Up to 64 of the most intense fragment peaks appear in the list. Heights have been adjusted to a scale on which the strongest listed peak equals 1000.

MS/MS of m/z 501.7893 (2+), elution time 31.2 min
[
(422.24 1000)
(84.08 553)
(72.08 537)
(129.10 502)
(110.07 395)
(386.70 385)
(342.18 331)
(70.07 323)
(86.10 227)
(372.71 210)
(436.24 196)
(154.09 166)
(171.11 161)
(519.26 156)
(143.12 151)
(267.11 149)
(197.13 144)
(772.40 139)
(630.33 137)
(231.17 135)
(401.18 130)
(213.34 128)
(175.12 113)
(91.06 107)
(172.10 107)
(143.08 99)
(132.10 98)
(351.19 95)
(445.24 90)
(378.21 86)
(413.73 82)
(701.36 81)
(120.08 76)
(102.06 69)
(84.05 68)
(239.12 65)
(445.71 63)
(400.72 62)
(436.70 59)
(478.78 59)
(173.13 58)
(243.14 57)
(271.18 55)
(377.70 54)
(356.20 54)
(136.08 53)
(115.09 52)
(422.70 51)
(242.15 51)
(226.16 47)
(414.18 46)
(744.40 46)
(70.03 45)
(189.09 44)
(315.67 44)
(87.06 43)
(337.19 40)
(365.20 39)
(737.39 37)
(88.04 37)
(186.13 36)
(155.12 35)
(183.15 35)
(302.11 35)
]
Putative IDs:
  REDTKAAVL, probability 0.99
Mods: none
Bond coverage: 5 of 8
Protein match: ATP-dependent RNA helicase DDX54 (DDX54, Q8TDD1)
Residues: 319-327
Peak annotations:
[
(422.24 1000) ?
(84.08 553) immonium K-NH3
(72.08 537) immonium V
(129.10 502) ?
(110.07 395) ?
(386.70 385) b_7^2+
(342.18 331) b_6-H2O^2+
(70.07 323) ?
(86.10 227) immonium L/I
(372.71 210) ?
(436.24 196) b_8^2+
(154.09 166) ?
(171.11 161) ?
(519.26 156) ?
(143.12 151) ?
(267.11 149) ?
(197.13 144) ?
(772.40 139) b_7
(630.33 137) b_5
(231.17 135) y_2
(401.18 130) b_3
(213.34 128) ?
(175.12 113) ?
(91.06 107) ?
(172.10 107) ?
(143.08 99) ?
(132.10 98) y_1
(351.19 95) b_6^2+
(445.24 90) ?
(378.21 86) ?
(413.73 82) ?
(701.36 81) b_6
(120.08 76) ?
(102.06 69) immonium E
(84.05 68) immonium E-H2O
(239.12 65) ?
(445.71 63) ?
(400.72 62) ?
(436.70 59) ?
(478.78 59) ?
(173.13 58) ?
(243.14 57) ?
(271.18 55) internal-KAA
(377.70 54) b_7-H2O^2+
(356.20 54) ?
(136.08 53) ?
(115.09 52) ?
(422.70 51) ?
(242.15 51) internal-AAV
(226.16 47) ?
(414.18 46) ?
(744.40 46) a_7
(70.03 45) ?
(189.09 44) ?
(315.67 44) b_5^2+
(87.06 43) ?
(337.19 40) ?
(365.20 39) ?
(737.39 37) ?
(88.04 37) immonium D
(186.13 36) ?
(155.12 35) ?
(183.15 35) ?
(302.11 35) ?
]

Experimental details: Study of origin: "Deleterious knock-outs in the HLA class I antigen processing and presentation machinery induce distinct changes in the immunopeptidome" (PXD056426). The sample was taken from Homo sapiens. Digestion: none; peptides measured without protease treatment. Fragmentation by HCD; spectra measured on Q Exactive HF.